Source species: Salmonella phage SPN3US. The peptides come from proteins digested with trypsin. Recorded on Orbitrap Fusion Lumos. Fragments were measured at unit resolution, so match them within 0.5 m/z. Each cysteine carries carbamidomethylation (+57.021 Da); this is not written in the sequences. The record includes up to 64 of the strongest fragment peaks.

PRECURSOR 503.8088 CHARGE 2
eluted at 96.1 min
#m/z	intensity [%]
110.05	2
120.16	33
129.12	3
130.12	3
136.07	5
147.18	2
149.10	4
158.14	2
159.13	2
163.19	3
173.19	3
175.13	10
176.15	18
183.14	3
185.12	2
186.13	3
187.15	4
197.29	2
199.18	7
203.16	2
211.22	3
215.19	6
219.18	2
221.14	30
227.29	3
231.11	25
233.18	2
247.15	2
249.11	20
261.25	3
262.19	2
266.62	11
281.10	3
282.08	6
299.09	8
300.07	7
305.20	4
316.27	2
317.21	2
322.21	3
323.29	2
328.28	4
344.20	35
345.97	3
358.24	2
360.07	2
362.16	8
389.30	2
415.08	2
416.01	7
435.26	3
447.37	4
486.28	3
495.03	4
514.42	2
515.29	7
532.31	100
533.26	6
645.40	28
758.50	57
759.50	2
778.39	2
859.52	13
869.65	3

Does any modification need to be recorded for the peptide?
No reportable modification.

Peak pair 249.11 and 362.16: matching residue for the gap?
Observed difference: 113.05. Matching residue: leucine or isoleucine (L/I). Residue mass: 113.08.

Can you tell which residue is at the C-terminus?
R, that is, arginine.

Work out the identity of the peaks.
175.13	y1 +R
322.21	y2 +F
435.26	y3 +I
532.31	y4 +P
266.62	y4²⁺
645.40	y5 +L
758.50	y6 +L
859.52	y7 +T
249.11	b2 +FT
362.16	b3 +L
305.20	y2-NH3
515.29	y4-NH3
231.11	b2-H2O
344.20	b3-H2O
221.14	a2
533.26	y4 13C
759.50	y6 13C

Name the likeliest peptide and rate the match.
FTLLPIFR
P(correct): 0.99

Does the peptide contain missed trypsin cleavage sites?
No missed sites.

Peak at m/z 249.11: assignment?
Ion: b2. m/z: 249.11. Corresponds to the first 2 residues (FT), charge 1+.

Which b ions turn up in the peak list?
b2 and b3.